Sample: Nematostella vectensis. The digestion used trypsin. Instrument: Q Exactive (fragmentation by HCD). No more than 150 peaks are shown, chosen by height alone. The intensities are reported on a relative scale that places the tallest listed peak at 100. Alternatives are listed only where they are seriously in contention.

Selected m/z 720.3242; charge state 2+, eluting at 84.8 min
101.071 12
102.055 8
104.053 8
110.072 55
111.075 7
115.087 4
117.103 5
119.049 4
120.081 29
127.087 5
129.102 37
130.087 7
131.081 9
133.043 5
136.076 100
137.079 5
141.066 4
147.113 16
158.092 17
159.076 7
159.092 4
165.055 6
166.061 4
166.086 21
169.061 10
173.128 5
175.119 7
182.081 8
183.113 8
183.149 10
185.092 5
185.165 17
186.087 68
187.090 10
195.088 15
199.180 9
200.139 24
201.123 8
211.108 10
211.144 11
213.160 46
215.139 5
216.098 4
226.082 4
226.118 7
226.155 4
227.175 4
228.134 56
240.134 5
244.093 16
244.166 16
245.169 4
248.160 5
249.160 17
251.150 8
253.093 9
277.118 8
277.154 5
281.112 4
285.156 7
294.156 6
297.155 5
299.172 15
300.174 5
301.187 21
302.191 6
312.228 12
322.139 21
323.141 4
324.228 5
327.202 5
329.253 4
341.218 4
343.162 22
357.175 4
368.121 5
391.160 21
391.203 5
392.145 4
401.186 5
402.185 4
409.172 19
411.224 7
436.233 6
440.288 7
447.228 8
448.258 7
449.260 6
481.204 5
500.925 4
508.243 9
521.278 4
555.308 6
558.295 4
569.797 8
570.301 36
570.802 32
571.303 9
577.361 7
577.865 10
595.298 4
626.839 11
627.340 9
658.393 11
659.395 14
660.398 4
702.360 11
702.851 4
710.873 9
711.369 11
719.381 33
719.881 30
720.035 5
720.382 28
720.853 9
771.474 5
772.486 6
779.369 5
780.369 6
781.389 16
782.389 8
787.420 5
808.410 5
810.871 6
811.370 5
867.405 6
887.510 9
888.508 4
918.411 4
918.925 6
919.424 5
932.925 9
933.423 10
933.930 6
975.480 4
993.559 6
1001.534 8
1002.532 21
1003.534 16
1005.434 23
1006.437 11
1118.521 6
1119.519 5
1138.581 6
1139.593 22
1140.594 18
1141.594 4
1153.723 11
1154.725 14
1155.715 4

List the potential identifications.
SAYLSNDMFYTK (prob. 90%)

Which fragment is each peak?
147.113 y1, 248.160 y2, 411.224 y3, 558.295 y4, 918.411 y7, 1005.434 y8, 1118.521 y9, 159.076 b2, 322.139 b3, 129.102 y1-H2O, 130.087 y1-NH3, 141.066 b2-H2O, 131.081 a2, 104.053 imm. M, 120.081 imm. F, 136.076 imm. Y, 137.079 imm. Y 13C, 323.141 b3 13C, 1006.437 y8 13C, 1119.519 y9 13C

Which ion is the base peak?
The peak at m/z 136.076 belongs to imm. Y, i.e. the immonium ion of tyrosine.

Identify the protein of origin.
procollagen-proline 4-dioxygenase (NEMVEDRAFT_v1g120225, A7SJ24), residues 145 to 156.

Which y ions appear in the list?
y1, y2, y3, y4, y7, y8 and y9.

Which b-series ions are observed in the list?
b2 and b3.